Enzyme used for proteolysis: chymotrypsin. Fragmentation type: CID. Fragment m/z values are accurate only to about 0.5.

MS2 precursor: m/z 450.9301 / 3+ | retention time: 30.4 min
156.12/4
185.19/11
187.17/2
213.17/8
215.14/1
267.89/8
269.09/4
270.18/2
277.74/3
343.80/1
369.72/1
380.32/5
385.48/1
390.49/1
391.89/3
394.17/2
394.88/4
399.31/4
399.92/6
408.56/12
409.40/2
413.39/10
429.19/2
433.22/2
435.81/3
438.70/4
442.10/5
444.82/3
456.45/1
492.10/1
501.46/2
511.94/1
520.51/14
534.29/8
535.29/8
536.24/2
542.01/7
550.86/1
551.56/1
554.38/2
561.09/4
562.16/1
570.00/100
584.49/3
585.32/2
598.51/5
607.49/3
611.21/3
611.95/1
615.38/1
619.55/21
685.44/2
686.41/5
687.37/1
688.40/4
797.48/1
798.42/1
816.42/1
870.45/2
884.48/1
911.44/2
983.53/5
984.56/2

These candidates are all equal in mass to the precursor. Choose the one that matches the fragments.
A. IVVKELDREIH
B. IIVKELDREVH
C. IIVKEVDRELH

Pick A, IVVKELDREIH. Count the b and y ions that match: 15 for A, 4 for B and 9 for C.

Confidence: 99%
Marked peaks:
156.12: y1
185.19: a2
213.17: b2
277.74: y4++
391.89: y6++
413.39: y10+++
520.51: y8++
542.01: b9++
570.00: y9++
598.51: b10++
619.55: y10++
911.44: y7